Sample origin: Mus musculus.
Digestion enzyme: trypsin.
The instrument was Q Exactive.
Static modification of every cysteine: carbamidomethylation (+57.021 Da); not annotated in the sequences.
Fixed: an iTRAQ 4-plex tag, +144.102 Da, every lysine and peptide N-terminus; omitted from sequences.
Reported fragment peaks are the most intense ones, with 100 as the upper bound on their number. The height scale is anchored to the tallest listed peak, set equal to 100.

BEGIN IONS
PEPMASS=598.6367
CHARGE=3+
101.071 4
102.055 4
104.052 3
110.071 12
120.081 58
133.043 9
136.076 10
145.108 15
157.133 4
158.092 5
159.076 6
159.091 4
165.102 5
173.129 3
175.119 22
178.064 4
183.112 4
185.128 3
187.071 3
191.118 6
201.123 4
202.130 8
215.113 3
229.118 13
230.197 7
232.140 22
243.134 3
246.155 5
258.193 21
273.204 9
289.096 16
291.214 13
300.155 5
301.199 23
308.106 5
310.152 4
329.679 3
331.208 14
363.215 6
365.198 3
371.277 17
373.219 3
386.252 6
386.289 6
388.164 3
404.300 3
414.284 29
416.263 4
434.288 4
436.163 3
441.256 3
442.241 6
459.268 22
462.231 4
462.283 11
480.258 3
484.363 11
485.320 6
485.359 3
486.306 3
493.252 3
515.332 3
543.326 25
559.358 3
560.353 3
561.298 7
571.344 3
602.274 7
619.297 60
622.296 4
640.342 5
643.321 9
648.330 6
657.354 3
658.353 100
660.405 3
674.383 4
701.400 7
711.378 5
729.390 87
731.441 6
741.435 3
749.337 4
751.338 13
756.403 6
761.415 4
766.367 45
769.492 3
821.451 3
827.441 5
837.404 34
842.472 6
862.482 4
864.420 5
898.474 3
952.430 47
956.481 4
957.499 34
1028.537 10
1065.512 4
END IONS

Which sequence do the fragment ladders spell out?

Given a precursor m/z of 598.6367 and a charge of 3+, the neutral mass equals 1792.888 Da.

y series (read from the C-terminus; start 19.018, water plus a proton):
y1 175.119: +156.101 = R
y2 232.140: +57.021 = G
y3 331.208: +99.068 = V
y4 459.268: +128.060 = Q
y5 619.297: +160.029 = C(+57.02)
y6 766.367: +147.070 = F
y7 837.404: +71.037 = A
y8 952.430: +115.026 = D
y9 1065.512: +113.082 = L/I
Between the last y ion and the whole peptide (MH+): 728.38 = a gap (residues unknown)

b ions read from the N-terminal end; the starting point is a proton (1.007):
b1 202.130: +201.123 = G with the terminal +144.10
b2 301.199: +99.069 = V
b3 414.284: +113.085 = L/I
b4 543.326: +129.042 = E
b5 658.353: +115.027 = D
b6 729.390: +71.037 = A
b7 842.472: +113.082 = L/I
b8 957.499: +115.027 = D
b9 1028.537: +71.038 = A

The peptide comes out as GVLEDALDAFCQVGR, calculated mass 1792.890 Da. The mass differences alone cannot distinguish L from I.

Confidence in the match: 0.99
Ions assigned:
b5	658.35
b6	729.39
y5	619.30
imm. F	120.08
y8	952.43
y6	766.37
y7	837.40
b8	957.50
b3	414.28
b4	543.33
b2	301.20
y2	232.14
y1	175.12
y4	459.27
internal CQ	289.10
cleaved tag	145.11
y3	331.21
internal LD	229.12
b9	1028.54
imm. C(cam)	133.04
a2	273.20
b1	202.13
y5-NH3	602.27
a3	386.29
b7	842.47
internal DA-CO	159.08
y4-NH3	442.24
b6-H2O	711.38
y1-NH3	158.09
internal FC	308.11
b5-H2O	640.34
internal DAL	300.16
imm. E	102.06
internal AL-CO	157.13
internal LD-CO	201.12
imm. Q	101.07
y9	1065.51
y6-NH3	749.34
y5(2+)	310.15
y4-H2O	441.26
internal LE	243.13
a4	515.33
internal DA	187.07
y2-NH3	215.11
internal FCQ	436.16
internal CQV	388.16
internal AL	185.13